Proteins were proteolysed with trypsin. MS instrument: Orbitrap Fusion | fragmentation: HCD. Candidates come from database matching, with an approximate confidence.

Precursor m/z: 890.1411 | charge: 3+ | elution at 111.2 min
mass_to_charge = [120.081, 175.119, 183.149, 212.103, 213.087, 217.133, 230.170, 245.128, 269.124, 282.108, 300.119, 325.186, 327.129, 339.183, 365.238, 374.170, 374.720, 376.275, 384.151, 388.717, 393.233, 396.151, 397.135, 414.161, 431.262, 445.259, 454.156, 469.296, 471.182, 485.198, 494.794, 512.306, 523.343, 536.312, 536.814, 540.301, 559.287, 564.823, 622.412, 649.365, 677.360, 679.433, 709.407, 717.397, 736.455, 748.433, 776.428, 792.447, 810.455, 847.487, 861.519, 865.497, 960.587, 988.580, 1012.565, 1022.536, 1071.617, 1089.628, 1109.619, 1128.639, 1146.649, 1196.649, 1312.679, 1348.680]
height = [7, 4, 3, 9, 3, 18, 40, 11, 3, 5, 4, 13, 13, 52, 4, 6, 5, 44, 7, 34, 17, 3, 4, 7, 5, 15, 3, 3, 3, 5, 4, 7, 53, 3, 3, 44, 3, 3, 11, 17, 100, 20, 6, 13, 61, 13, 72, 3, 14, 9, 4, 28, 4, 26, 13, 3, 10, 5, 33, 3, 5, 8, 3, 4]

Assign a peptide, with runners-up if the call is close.
(+229.16)-YFHVIVTGPNDSPFEGGVFK(+229.16)
Conf.: firm

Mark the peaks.
376.275 -> y(1), 523.343 -> y(2), 622.412 -> y(3), 679.433 -> y(4), 736.455 -> y(5), 865.497 -> y(6), 1012.565 -> y(7), 1109.619 -> y(8), 1196.649 -> y(9), 393.233 -> b(1), 540.301 -> b(2), 677.360 -> b(3), 339.183 -> b(3)²⁺, 776.428 -> b(4), 388.717 -> b(4)²⁺, 445.259 -> b(5)²⁺, 988.580 -> b(6), 494.794 -> b(6)²⁺, 1089.628 -> b(7), 1146.649 -> b(8), 847.487 -> y(6)-H2O, 1071.617 -> b(7)-H2O, 536.312 -> b(7)-H2O²⁺, 1128.639 -> b(8)-H2O, 564.823 -> b(8)-H2O²⁺, 365.238 -> a(1), 512.306 -> a(2), 649.365 -> a(3), 748.433 -> a(4), 960.587 -> a(6), 212.103 -> internal PN, 217.133 -> internal PF-CO, 245.128 -> internal PF, 269.124 -> internal GPN, 282.108 -> internal DSP-H2O, 300.119 -> internal DSP, 327.129 -> internal PND, 374.170 -> internal PFE, 384.151 -> internal GPND, 414.161 -> internal PNDS, 120.081 -> imm(F), 230.170 -> whole tag, 536.814 -> b(7)-H2O²⁺ M+1

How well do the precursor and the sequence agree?
m/z calculated: 890.1440. Resulting error: -3.3 ppm.

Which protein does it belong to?
Ubiquitin-conjugating enzyme E2 N (ben, P35128), residues 34 to 53.

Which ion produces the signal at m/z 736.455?
m/z: 736.455 | Ion: y(5) | Description: the last 5 residues (GGVFK), charge 1+

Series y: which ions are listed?
y1, y2, y3, y4, y5, y6, y7, y8 and y9.